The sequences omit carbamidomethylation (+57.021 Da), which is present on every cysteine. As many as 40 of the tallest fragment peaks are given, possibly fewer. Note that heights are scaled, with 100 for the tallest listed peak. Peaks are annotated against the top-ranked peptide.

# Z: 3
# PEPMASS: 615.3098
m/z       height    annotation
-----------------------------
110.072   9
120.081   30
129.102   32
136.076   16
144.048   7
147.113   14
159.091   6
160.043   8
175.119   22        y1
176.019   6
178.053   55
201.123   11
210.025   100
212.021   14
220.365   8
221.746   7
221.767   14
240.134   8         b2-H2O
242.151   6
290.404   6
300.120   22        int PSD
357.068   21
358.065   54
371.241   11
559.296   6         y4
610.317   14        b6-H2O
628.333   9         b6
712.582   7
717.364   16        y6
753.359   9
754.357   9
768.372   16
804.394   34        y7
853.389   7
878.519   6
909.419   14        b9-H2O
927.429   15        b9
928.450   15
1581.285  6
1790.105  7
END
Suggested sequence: EKGEALPSDLSTGQQQR
Posterior probability: 0.90
Competing matches: n/a
Molecular formula: C75H126N24O30
Theoretical neutral mass: 1842.9072 Da
Precursor error: +0.2 ppm
Cleavages seen: 6 of 16

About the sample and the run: Proteins were subjected to digestion with trypsin. Measurements were performed with Orbitrap Fusion as the instrument. Note that fragments of known charge are reported as if singly charged.